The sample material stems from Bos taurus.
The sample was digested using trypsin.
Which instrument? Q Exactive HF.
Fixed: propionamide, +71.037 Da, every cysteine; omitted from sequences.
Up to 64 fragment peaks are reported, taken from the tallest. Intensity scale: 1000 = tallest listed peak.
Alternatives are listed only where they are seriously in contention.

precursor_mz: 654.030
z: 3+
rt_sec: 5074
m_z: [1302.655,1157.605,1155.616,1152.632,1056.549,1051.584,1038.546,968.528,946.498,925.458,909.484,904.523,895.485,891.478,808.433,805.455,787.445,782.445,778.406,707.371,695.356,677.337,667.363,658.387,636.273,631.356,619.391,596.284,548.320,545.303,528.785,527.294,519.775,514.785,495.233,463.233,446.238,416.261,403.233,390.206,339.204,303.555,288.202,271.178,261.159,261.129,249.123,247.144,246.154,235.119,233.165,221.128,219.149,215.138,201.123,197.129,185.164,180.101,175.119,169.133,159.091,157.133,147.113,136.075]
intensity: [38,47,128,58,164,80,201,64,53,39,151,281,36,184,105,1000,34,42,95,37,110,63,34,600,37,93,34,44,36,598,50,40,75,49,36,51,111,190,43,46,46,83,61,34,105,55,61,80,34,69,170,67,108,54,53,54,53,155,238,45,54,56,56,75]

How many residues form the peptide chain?
Residues: 16.

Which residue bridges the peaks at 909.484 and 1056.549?
Gap of 147.065 observed, consistent with residue mass 147.068 for phenylalanine (F).

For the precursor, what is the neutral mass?
1959.068 Da. Working: subtract the proton mass 1.00728 from the m/z, then multiply by 3.

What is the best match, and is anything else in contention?
* LM(ox)PHTVLTFVFLEQLR (confidence 99%)

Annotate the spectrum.
y6 at 805.455, y5 at 658.387, y4 at 545.303, y7 at 904.523, y1 at 175.119, b9-H2O at 1038.546, y3 at 416.261, b8-H2O at 891.478, int FL-CO at 233.165, b9 at 1056.549, b8 at 909.484, b10 at 1155.616, b8-H2O^2 at 446.238, b6 at 695.356, int FV-CO at 219.149, int FL at 261.159, b7 at 808.433, b6-CH4SO at 631.356, int FV at 247.144, y8 at 1051.584, b9-H2O^2 at 519.775, int PH at 235.119, int TF-CO at 221.128, b6-H2O at 677.337, y2 at 288.202, int TF at 249.123, y9 at 1152.632, b2 at 261.129, int LT at 215.138, b2-CH4SO at 197.129, int TV at 201.123, b9^2 at 528.785, b5 at 596.284, y6^2 at 403.233, y4-H2O at 527.294, int PHTVL at 548.320, b4 at 495.233, a6 at 667.363, y2-NH3 at 271.178, y6-H2O at 787.445